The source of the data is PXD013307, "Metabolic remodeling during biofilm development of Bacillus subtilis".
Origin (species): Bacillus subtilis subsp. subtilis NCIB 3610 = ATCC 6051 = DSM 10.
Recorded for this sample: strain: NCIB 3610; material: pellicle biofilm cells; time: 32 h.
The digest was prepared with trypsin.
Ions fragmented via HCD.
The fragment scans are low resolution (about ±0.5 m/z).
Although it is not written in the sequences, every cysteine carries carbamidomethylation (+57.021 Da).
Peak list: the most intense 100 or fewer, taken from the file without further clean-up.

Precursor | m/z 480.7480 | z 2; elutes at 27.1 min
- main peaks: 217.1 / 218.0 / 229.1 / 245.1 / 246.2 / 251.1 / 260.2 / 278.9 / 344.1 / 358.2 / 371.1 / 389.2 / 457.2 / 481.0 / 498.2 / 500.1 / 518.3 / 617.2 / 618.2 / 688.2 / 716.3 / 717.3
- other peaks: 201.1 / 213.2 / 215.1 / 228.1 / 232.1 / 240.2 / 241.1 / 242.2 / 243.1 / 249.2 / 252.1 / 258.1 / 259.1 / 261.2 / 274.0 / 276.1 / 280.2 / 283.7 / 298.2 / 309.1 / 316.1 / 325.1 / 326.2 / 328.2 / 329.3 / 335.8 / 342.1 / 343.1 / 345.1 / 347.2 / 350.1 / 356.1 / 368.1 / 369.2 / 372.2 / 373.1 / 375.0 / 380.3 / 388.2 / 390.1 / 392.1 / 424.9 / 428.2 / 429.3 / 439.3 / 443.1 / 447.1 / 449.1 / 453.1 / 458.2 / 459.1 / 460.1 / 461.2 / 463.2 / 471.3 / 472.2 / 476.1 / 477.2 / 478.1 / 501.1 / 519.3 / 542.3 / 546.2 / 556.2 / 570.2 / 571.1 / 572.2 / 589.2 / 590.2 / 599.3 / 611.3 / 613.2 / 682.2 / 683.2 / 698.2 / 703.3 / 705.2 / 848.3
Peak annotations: 260.2 = y2, 389.2 = y3, 518.3 = y4, 617.2 = y5, 716.3 = y6, 245.1 = b2, 344.1 = b3, 443.1 = b4, 572.2 = b5, 371.1 = y3-H2O, 500.1 = y4-H2O, 326.2 = b3-H2O, 217.1 = a2, 316.1 = a3, 390.1 = y3 13C, 519.3 = y4 13C, 618.2 = y5 13C, 717.3 = y6 13C
Proposed peptides: {"DEVVEEIK": "confident"}
Elemental formula: C41H69N9O17; Theoretical neutral mass: 959.4811 Da; Share of listed intensity explained: 47%; Cleavages seen: 5 of 7; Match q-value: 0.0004; Protein: Nitrite reductase [NAD(P)H] (nasD, P42435); Species: Bacillus subtilis